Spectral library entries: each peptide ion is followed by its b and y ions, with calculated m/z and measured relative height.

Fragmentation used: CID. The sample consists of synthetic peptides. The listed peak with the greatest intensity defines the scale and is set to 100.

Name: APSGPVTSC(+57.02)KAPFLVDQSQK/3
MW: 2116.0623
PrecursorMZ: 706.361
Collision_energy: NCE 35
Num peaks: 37
256.129 2 b_3+
275.171 1 y_2+
313.151 4 b_4+
362.203 3 y_3+
410.203 2 b_5+
482.759 2 y_8++
490.262 22 y_4+
493.242 6 b_10++
509.272 9 b_6+
528.761 17 b_11++
531.285 49 y_9++
566.803 22 y_10++
577.287 4 b_12++
605.289 26 y_5+
610.320 6 b_7+
630.851 3 y_11++
650.821 17 b_13++
697.352 41 b_8+
710.866 2 y_12++
754.382 12 y_13++
756.898 8 b_15++
804.906 25 y_14++
814.411 27 b_16++
817.441 27 y_7+
854.440 9 y_15++
857.382 8 b_9+
878.440 4 b_17++
902.967 43 y_16++
921.956 2 b_18++
931.477 38 y_17++
964.510 12 y_8+
974.993 100 y_18++
985.477 22 b_10+
1023.520 3 y_19++
1056.514 19 b_11+
1061.563 59 y_9+
1132.600 8 y_10+

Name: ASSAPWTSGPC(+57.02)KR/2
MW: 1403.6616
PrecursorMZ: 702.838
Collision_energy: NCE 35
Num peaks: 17
303.214 1 y_2+
317.146 2 b_4+
403.203 2 y_7++
496.243 4 y_8++
544.769 100 y_9++
560.297 10 y_4+
580.287 19 y_10++
600.278 2 b_6+
615.782 2 b_12++
617.319 23 y_5+
623.803 18 y_11++
667.320 5 y_12++
788.357 1 b_8+
805.398 30 y_7+
991.478 9 y_8+
1088.531 64 y_9+
1230.557 2 b_12+

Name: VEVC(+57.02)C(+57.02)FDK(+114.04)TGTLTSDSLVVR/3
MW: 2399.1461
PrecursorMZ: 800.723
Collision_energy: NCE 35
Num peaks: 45
229.118 4 b_2+
243.674 1 y_4++
274.187 4 y_2+
328.187 7 b_3+
373.256 10 y_3+
388.219 1 y_7++
438.743 2 y_8++
486.340 8 y_4+
488.217 6 b_4+
495.285 4 y_9++
545.809 2 y_10++
573.372 17 y_5+
574.320 5 y_11++
576.744 2 b_8++
624.843 5 y_12++
627.268 5 b_9++
648.248 10 b_5+
655.779 4 b_10++
688.399 34 y_6+
706.303 17 b_11++
745.912 12 y_13++
762.845 26 b_12++
775.431 63 y_7+
813.369 5 b_13++
856.885 8 b_14++
876.479 100 y_8+
910.343 17 b_7+
914.398 12 b_15++
956.975 10 y_16++
957.914 7 b_16++
989.563 25 y_9+
1014.456 9 b_17++
1036.991 14 y_17++
1063.990 6 b_18++
1086.525 22 y_18++
1090.610 7 y_10+
1113.525 11 b_19++
1147.632 10 y_11+
1151.046 1 y_19++
1152.481 8 b_8+
1248.679 2 y_12+
1253.529 5 b_9+
1310.550 3 b_10+
1411.598 4 b_11+
1524.682 1 b_12+

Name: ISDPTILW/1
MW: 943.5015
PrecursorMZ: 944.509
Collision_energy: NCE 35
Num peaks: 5
514.251 4 b_5+
627.335 60 b_6+
629.366 14 y_5+
740.419 100 b_7+
744.393 4 y_6+

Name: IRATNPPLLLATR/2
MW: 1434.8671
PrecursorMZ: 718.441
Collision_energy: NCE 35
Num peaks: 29
270.192 6 b_2+
276.167 1 y_2+
327.190 1 b_6++
341.230 2 b_3+
347.204 3 y_3+
375.716 2 b_7++
432.259 8 b_8++
440.784 8 y_8++
442.277 2 b_4+
460.288 6 y_4+
488.801 12 b_9++
545.343 8 b_10++
556.320 28 b_5+
573.372 6 y_5+
580.861 4 b_11++
631.385 3 b_12++
653.373 11 b_6+
661.899 7 y_12++
686.456 4 y_6+
783.509 16 y_7+
863.510 22 b_8+
880.561 100 y_8+
976.594 25 b_9+
994.604 17 y_9+
1089.678 14 b_10+
1095.652 15 y_10+
1160.715 11 b_11+
1166.689 41 y_11+
1261.763 11 b_12+

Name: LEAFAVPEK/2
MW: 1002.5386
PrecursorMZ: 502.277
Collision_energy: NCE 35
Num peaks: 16
243.134 49 b_2+
272.160 1 y_5++
314.171 13 b_3+
345.695 1 y_6++
373.208 35 y_3+
381.213 2 y_7++
445.735 6 y_8++
461.239 8 b_4+
472.277 20 y_4+
532.277 8 b_5+
543.314 22 y_5+
631.345 22 b_6+
690.382 24 y_6+
761.419 100 y_7+
857.440 2 b_8+
890.462 4 y_8+